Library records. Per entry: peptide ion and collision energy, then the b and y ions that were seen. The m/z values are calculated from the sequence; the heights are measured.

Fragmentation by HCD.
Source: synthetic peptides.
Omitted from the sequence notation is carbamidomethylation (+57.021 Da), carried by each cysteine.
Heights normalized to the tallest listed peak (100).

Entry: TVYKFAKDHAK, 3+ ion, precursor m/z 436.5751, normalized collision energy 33
147.113 24 y1
201.123 21 b2
218.150 14 y2
355.209 30 y3
408.722 7 y7(2+)
470.236 20 y4
472.769 26 y8(2+)
545.788 7 b9(2+)
554.301 38 y9(2+)
581.306 5 b10(2+)
598.331 18 y5
603.835 7 y10(2+)
669.368 33 y6
816.436 100 y7
944.531 9 y8

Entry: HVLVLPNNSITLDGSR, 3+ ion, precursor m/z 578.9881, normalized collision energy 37
175.119 17 y1
237.135 43 b2
262.151 2 y2
319.172 69 y3
350.219 29 b3
434.199 24 y4
449.287 58 b4
547.283 22 y5
562.371 75 b5
587.297 3 y11(2+)
648.331 100 y6
761.415 38 y7
773.467 10 b7
848.447 21 y8
962.490 10 y9
974.542 3 b9
1076.533 4 y10

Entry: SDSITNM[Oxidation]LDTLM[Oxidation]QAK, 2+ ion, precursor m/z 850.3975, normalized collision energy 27
147.113 11 y1
203.066 14 b2
218.150 18 y2
290.098 58 b3
346.208 19 y3
403.182 12 b4
493.244 39 y4
504.230 20 b5
541.765 7 y9(2+)
598.786 9 y10(2+)
606.328 14 y5
618.273 9 b6
649.310 30 y11(2+)
705.852 11 y12(2+)
707.376 36 y6
749.368 7 y13(2+)
765.308 18 b7
822.403 82 y7
878.392 8 b8
935.487 69 y8
993.419 4 b9
1082.522 44 y9
1196.565 67 y10
1297.613 100 y11
1354.587 4 b12

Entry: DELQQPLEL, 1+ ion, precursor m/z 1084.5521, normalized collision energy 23
245.077 4 b2
261.145 2 y2
358.161 7 b3
471.281 100 y4
486.219 19 b4
599.340 26 y5
614.278 60 b5
711.331 5 b6
727.398 9 y6
824.415 19 b7
953.457 44 b8

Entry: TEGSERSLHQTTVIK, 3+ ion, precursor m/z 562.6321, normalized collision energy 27
147.113 17 y1
231.098 19 b2
260.197 7 y2
288.119 3 b3
345.213 1 y6(2+)
359.265 1 y3
374.167 1 b7(2+)
413.743 5 y7(2+)
460.313 1 y4
499.239 7 b9(2+)
561.361 5 y5
563.268 9 b10(2+)
591.851 3 y10(2+)
613.792 3 b11(2+)
656.373 2 y11(2+)
664.315 11 b12(2+)
689.419 9 y6
699.889 4 y12(2+)
713.850 13 b13(2+)
728.399 100 y13(2+)
747.327 1 b7
770.392 7 b14(2+)
792.921 13 y14(2+)
826.478 3 y7
860.411 5 b8
997.470 3 b9

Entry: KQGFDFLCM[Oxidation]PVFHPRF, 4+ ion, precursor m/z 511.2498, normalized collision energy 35
166.086 79 y1
210.124 2 y3(2+)
257.161 6 b2
278.653 3 y4(2+)
288.642 2 b5(2+)
300.501 1 y7(3+)
314.182 4 b3
322.187 5 y2
352.187 6 y5(2+)
362.177 1 b6(2+)
401.722 4 y6(2+)
402.856 14 y9(3+)
418.719 1 b7(2+)
419.240 67 y3
440.551 5 y10(3+)
450.248 75 y7(2+)
461.251 14 b4
523.766 29 y8(2+)
556.299 36 y4
576.278 73 b5
603.781 52 y9(2+)
660.323 14 y10(2+)
703.367 47 y5
723.346 79 b6
733.857 2 y11(2+)
802.436 10 y6
836.430 8 b7
899.489 100 y7
1046.524 3 y8

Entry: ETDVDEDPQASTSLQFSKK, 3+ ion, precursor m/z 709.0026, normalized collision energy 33
147.113 9 y1
231.098 8 b2
275.208 5 y2
346.124 11 b3
362.240 10 y3
419.245 1 y7(2+)
445.193 2 b4
469.769 1 y8(2+)
509.308 12 y4
513.285 3 y9(2+)
548.803 2 y10(2+)
560.220 1 b5
612.833 3 y11(2+)
637.367 8 y5
661.359 100 y12(2+)
718.873 12 y13(2+)
750.451 4 y6
783.394 8 y14(2+)
804.289 3 b7
837.483 9 y7
840.907 20 y15(2+)
890.442 5 y16(2+)
938.531 12 y8
947.955 4 y17(2+)
1025.563 24 y9
1096.600 24 y10
1224.658 4 y11
1321.711 12 y12
1436.738 2 y13

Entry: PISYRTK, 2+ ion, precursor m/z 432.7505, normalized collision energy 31
147.113 25 y1
211.144 11 b2
298.176 2 b3
384.224 3 y6(2+)
567.325 6 y4
654.357 100 y5
767.441 33 y6

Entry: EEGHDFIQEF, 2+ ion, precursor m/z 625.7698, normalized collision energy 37
166.086 100 y1
295.129 3 y2
358.138 1 b6(2+)
423.187 1 y3
453.173 12 b4
568.200 47 b5
715.268 71 b6
828.352 27 b7
956.411 6 b8
1085.453 1 b9